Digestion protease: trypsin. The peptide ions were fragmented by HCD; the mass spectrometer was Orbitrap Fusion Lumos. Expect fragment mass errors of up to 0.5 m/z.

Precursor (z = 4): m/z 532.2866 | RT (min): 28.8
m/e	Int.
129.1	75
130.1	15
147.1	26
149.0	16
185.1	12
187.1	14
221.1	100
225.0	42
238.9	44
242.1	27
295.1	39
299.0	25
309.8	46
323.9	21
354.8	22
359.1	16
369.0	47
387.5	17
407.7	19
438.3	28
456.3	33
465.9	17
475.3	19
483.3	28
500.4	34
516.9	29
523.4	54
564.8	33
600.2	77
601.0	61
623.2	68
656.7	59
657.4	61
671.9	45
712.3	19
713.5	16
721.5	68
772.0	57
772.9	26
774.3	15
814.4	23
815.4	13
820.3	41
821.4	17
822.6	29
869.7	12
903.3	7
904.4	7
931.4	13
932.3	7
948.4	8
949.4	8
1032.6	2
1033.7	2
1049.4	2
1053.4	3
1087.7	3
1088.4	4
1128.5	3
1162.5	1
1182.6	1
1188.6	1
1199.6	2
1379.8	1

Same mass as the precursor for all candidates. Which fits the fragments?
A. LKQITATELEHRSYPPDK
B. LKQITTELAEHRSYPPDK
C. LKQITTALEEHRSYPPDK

The answer is B, LKQITTELAEHRSYPPDK. Tally of matched b and y ions: 13 for A, 20 for B and 15 for C.

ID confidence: firm
Identified fragments: {"129.1": "y1-H2O", "147.1": "y1", "242.1": "b2", "359.1": "y3", "407.7": "b7++", "438.3": "y4-H2O or y11+++", "456.3": "y4", "483.3": "b4", "564.8": "y9++ or b10++", "600.2": "y10++", "656.7": "y11++", "671.9": "y17+++", "712.3": "y12-H2O++", "721.5": "y12++", "772.0": "y13++", "814.4": "b7", "815.4": "b7 isotope", "822.6": "y14++", "1128.5": "y9", "1199.6": "y10"}